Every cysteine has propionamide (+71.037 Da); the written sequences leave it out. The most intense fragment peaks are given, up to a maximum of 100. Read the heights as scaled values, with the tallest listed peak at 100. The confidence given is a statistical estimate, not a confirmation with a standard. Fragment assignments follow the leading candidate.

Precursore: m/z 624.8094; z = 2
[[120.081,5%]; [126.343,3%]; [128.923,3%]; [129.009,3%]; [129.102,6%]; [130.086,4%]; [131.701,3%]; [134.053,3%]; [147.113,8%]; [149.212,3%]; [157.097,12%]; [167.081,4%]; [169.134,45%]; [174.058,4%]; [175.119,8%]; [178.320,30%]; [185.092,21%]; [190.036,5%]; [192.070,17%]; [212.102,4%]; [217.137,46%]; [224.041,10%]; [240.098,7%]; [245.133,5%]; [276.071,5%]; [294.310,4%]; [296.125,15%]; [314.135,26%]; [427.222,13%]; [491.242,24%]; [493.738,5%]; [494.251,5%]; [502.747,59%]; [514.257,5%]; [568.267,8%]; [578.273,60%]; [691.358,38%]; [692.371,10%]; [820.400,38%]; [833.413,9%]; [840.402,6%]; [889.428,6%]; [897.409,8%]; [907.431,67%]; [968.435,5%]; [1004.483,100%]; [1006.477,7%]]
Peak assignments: 175.119 y1, 491.242 y5, 578.273 y6, 691.358 y7, 820.400 y8, 907.431 y9, 1004.483 y10, 502.747 y10^2, 568.267 y11^2, 245.133 b2, 889.428 y9-H2O, 493.738 y10-H2O^2, 217.137 a2, 157.097 int(PS-CO), 167.081 int(PS-H2O), 185.092 int(PS), 296.125 int(PSE-H2O), 314.135 int(PSE), 427.222 int(PSEL)
Likeliest peptide: LMPSELSGGMAR [very high]
Modified residues: none
Molecular formula: C51H89N15O17S2
Monoisotopic mass: 1247.6002 Da
Error: +3.2 ppm
Matched intensity: 71%
Bond coverage: 8 of 11
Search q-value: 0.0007
Measured neutral mass: 1247.604 Da

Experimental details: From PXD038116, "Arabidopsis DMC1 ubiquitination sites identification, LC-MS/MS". The proteins underwent trypsin digestion. MS/MS acquired on Orbitrap Fusion Lumos.